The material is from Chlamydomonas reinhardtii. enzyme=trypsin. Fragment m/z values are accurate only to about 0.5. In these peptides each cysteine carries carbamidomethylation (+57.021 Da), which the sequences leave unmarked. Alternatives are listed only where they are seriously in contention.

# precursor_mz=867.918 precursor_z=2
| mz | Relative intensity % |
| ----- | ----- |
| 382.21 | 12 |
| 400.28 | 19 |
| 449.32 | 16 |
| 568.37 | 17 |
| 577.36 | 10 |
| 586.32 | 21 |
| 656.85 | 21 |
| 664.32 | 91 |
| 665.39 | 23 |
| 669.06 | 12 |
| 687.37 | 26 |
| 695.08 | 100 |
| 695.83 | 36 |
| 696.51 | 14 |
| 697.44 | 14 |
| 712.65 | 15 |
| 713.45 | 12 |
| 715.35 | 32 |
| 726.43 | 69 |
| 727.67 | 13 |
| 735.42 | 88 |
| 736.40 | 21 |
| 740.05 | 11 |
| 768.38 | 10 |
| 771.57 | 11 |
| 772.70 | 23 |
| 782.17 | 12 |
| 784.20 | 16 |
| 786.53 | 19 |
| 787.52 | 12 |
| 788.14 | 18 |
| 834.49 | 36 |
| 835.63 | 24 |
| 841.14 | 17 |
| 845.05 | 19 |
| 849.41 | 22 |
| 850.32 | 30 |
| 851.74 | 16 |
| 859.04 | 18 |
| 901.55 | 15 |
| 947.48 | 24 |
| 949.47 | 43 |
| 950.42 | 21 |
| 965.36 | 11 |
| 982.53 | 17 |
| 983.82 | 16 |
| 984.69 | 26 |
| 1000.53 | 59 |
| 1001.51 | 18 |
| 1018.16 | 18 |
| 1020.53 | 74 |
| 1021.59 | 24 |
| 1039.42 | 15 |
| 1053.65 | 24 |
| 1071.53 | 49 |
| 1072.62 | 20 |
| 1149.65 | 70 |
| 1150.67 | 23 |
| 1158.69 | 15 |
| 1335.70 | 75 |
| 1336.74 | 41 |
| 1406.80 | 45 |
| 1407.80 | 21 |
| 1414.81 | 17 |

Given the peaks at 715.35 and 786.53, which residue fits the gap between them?
Delta = 71.18; match: alanine (A) (residue mass 71.04).

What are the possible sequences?
TGAVAWEADVASQQSSK
Match confidence: very strong
Other contenders: none found

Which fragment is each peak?
mz,ion
449.32,y4
577.36,y5
664.32,y6
735.42,y7
834.49,y8
949.47,y9
1020.53,y10
1149.65,y11
1335.70,y12
1406.80,y13
400.28,b5
586.32,b6
715.35,b7
786.53,b8
901.55,b9
1000.53,b10
1071.53,b11
1158.69,b12
1414.81,b14
382.21,b5-H2O
568.37,b6-H2O
697.44,b7-H2O
768.38,b8-H2O
982.53,b10-H2O
1053.65,b11-H2O
687.37,a7
859.04,p-H2O++
665.39,y6 isotope
736.40,y7 isotope
787.52,b8 isotope
835.63,y8 isotope
950.42,y9 isotope
1001.51,b10 isotope
1021.59,y10 isotope
1072.62,b11 isotope
1150.67,y11 isotope
1336.74,y12 isotope
1407.80,y13 isotope

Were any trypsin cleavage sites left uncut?
None were missed.

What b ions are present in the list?
b5, b6, b7, b8, b9, b10, b11, b12 and b14.